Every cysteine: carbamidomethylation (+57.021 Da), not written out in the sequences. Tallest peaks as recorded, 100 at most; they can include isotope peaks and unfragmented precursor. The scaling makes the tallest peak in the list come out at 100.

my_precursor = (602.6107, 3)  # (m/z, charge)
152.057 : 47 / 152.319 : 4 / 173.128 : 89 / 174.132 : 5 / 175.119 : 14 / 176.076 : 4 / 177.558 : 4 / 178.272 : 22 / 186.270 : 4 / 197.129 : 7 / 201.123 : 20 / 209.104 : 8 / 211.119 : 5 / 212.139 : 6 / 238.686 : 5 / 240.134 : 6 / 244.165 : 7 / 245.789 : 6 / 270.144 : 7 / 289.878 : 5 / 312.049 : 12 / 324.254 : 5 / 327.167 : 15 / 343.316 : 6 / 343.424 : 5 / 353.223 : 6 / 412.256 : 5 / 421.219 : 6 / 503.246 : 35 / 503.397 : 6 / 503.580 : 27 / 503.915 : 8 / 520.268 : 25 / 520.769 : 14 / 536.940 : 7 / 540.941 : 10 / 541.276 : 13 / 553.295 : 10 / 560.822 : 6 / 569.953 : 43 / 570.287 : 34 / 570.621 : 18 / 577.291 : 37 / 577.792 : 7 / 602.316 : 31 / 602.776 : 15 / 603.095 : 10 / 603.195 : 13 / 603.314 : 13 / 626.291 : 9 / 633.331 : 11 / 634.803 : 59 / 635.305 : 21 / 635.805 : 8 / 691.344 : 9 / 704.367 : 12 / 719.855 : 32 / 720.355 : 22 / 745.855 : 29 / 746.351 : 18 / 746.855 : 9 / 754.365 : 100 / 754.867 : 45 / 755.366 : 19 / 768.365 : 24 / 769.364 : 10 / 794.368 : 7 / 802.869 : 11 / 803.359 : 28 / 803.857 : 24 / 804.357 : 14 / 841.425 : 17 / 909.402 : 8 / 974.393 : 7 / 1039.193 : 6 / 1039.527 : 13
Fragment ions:
754.37	y14-H3PO4(2+)
173.13	a2
634.80	y11(2+)
754.87	y14-H3PO4(2+) M+1
569.95	prec-H3PO4(3+)
577.29	y10(2+)
570.29	prec-H3PO4(3+) M+1
719.86	y13(2+)
803.36	y14(2+)
520.27	y9(2+)
803.86	y14(2+) M+1
720.36	y13(2+) M+1
635.31	y11(2+) M+1
201.12	b2
755.37	y14-H3PO4(2+) M+2
570.62	prec-H3PO4(3+) M+2
841.43	y7
327.17	b4-H3PO4
804.36	y14(2+) M+2
520.77	y9(2+) M+1
175.12	y1
1039.53	y9
704.37	y6
633.33	y5
626.29	y11-NH3(2+)
691.34	y12(2+)
635.81	y11(2+) M+2
209.10	HA internal
577.79	y10(2+) M+1
270.14	b3-H3PO4
421.22	y7(2+)
174.13	a2 M+1
Top candidate: SLS(ph)GIDNPTHATNKDR
Match confidence: secure
Theoretical neutral mass: 1804.8105 Da
Mass error: -0.1 ppm
Explained intensity: 61%
Residues the ladder does not order: S1-L2, P8-T9, T12-D15

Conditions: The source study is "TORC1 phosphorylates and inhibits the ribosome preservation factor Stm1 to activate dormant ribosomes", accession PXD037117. Organisms in this study: Saccharomyces cerevisiae and Homo sapiens. The sample: extract: phosphopeptides (Fe(III)-IMAC enrichment). These spectra were measured on Orbitrap Fusion Lumos.